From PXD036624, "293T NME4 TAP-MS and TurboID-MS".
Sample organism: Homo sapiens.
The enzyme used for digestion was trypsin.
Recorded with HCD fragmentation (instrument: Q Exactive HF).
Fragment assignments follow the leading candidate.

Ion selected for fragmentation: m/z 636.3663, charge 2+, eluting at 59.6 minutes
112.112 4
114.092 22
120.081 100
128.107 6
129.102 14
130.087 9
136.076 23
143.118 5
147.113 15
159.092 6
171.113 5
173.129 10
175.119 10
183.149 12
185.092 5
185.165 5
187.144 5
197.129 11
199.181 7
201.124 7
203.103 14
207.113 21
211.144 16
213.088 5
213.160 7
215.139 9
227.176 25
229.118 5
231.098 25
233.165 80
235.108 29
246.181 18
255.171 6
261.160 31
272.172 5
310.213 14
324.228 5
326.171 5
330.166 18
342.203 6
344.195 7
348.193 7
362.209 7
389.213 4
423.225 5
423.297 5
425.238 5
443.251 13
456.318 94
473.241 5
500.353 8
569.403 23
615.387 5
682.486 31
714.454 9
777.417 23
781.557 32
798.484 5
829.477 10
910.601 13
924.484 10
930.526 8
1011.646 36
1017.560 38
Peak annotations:
  114.092 a1
  175.119 y1
  227.176 a2
  255.171 b2
  342.203 b3
  425.238 b4-H2O
  443.251 b4
  500.353 y4
  615.387 y5
  714.454 y6
  829.477 y7
  930.526 y8
  1017.560 y9
Candidates: {"(+42.01)-VLSTDVDVILR": 0.70}